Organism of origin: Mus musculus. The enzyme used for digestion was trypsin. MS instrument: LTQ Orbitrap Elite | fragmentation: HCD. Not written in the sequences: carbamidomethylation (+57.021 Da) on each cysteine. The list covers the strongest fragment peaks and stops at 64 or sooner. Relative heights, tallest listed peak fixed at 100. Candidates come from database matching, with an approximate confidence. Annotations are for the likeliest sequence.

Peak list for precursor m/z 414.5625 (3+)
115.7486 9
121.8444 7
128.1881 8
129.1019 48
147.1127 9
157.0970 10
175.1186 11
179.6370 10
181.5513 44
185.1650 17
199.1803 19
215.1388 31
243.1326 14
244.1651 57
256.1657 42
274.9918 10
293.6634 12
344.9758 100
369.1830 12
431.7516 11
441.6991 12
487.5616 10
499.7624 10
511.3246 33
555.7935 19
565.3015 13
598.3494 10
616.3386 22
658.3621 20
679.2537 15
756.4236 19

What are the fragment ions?
129.1019 y1-18
147.1127 y1
215.1388 a2
243.1326 b2
244.1651 y2
256.1657 y5^2+
499.7624 b10^2+
511.3246 y5
555.7935 y11-18^2+
598.3494 y6
756.4236 y8

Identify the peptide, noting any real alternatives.
LEDKSASPGLPK
Confidence in the match: almost certain
Could also be: n/a

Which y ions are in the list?
y1, y2, y5, y6 and y8.